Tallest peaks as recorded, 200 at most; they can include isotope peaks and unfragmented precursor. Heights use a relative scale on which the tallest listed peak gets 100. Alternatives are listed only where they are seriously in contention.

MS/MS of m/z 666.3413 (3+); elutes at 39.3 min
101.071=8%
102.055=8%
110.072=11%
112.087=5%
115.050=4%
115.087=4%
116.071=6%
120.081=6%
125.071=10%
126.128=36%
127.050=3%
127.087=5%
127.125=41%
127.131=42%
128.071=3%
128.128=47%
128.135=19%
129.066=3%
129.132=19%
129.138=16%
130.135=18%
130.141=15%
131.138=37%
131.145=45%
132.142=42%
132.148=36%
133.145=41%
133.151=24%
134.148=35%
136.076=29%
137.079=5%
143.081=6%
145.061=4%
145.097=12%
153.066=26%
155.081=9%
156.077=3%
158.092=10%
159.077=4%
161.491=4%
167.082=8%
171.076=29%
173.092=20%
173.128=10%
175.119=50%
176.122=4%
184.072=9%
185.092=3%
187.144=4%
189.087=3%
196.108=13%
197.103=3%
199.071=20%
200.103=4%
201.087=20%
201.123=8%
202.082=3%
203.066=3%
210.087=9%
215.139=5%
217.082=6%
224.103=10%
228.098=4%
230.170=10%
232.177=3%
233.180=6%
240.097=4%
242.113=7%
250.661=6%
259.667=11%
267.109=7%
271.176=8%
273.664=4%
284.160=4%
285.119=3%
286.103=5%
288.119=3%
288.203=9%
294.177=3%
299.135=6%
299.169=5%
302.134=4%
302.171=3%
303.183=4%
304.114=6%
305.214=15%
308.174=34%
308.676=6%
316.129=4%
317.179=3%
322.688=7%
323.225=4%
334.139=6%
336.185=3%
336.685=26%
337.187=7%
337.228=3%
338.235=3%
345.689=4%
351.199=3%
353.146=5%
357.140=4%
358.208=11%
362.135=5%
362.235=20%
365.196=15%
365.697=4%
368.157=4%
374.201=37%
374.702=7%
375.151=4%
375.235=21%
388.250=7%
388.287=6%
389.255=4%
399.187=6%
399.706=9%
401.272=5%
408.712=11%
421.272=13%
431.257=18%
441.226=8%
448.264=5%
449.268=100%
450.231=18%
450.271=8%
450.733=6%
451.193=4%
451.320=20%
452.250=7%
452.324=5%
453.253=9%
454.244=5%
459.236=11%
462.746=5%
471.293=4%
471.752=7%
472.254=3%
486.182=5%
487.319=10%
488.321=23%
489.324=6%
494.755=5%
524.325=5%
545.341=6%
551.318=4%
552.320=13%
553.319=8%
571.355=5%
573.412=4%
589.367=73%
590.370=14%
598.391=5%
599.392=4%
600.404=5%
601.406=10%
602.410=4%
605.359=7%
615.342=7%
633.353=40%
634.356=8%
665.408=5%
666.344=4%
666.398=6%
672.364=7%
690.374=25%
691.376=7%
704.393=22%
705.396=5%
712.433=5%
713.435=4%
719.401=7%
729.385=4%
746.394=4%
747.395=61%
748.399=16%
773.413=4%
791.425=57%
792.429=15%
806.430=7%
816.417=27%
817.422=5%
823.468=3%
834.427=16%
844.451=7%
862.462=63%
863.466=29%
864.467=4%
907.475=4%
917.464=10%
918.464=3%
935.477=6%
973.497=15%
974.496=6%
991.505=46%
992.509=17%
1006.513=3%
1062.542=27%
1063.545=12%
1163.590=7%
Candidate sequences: {"[TMTpro]-GSPSGGSTAEASDTLSIR": 0.99}
Modifications: a TMTpro tag on the N-terminus | Chemical formula: C75[13C]7H138N22[15N]2O33 | Precursor error: -0.6 ppm | Explained intensity: 72% | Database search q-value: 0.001 | Protein: NHS-like protein 3 (NHSL3, Q9P206) | Organism: Homo sapiens | Measured neutral mass: 1996.002 Da
Interpreted peaks: E immonium = 102.055, R-NH3 immonium = 112.087, internal GG = 115.050, tag reporter = 126.128, internal SG-H2O = 127.050, tag reporter = 127.125, tag reporter = 127.131, tag reporter = 128.128, tag reporter = 128.135, tag reporter = 129.132, tag reporter = 129.138, tag reporter = 130.135, tag reporter = 130.141, tag reporter = 131.138, tag reporter = 131.145, tag reporter = 132.142, tag reporter = 132.148, tag reporter = 133.145, tag reporter = 133.151, tag reporter = 134.148, internal SG = 145.061, internal TA-CO = 145.097, internal TA-H2O = 155.081, y1-NH3 = 158.092, internal AS = 159.077, internal SP-H2O = 167.082, internal ST-H2O = 171.076, internal TA = 173.092, internal LS-CO = 173.128, y1 = 175.119, y1 iso1 = 176.122, internal SGG-H2O = 184.072, internal SP = 185.092, internal TL-CO = 187.144, internal ST = 189.087, internal DT-H2O = 199.071, internal AE = 201.087, internal LS = 201.123, internal SGG = 202.082, internal SD = 203.066, internal TL = 215.139, internal DT = 217.082, internal PSG-H2O = 224.103, internal PSG = 242.113, y2-NH3 = 271.176, internal TLS-H2O = 284.160, internal SDT-H2O = 286.103, internal EAS = 288.119, y2 = 288.203, internal PSGG = 299.135, internal TAE = 302.134, internal TLS = 302.171, internal SDT = 304.114, intact tag = 305.214, y3-NH3 = 358.208, b1 = 362.235, internal ASDT = 375.151, y3 = 375.235, a2 = 421.272, b2-H2O = 431.257, b2 = 449.268, b2 iso1 = 450.271, y4-NH3 = 471.293, y4 = 488.321, y4 iso1 = 489.324, y5-H2O = 571.355, y5 = 589.367, y5 iso1 = 590.370, a4 = 605.359, b4-H2O = 615.342, b4 = 633.353, b4 iso1 = 634.356, p^3 = 666.344, b5-H2O = 672.364, b5 = 690.374, b5 iso1 = 691.376, y6 = 704.393, y6 iso1 = 705.396, a6 = 719.401, b6-H2O = 729.385, b6 = 747.395, b6 iso1 = 748.399, y7-H2O = 773.413, y7 = 791.425, y7 iso1 = 792.429, a7 = 806.430, b7-H2O = 816.417, b7-H2O iso1 = 817.422, b7 = 834.427, y8-H2O = 844.451, y8 = 862.462, y8 iso1 = 863.466, y8 iso2 = 864.467, a8 = 907.475, b8-H2O = 917.464, b8-H2O iso1 = 918.464, b8 = 935.477, y9-H2O = 973.497, y9-H2O iso1 = 974.496, y9 = 991.505, y9 iso1 = 992.509, b9 = 1006.513, y10 = 1062.542, y10 iso1 = 1063.545, y11 = 1163.590

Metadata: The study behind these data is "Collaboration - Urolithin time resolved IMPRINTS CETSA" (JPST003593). Species of origin: Homo sapiens. Time-resolved IMPRINTS-CETSA was used to profile changes in protein thermal stability and abundance in HEK293 cells treated with urolithin. Cells from three biological replicates treated with DMSO or urolithin for 30 min, 2 h, 6 h and 12 h were heated and multiplexed with TMT16 labels, and each multiplex was fractionated before LC-MS. The sample: strain: HEK293; material: cells; fraction: 2. The digesting enzyme was trypsin. Acquisition: HCD on Q Exactive.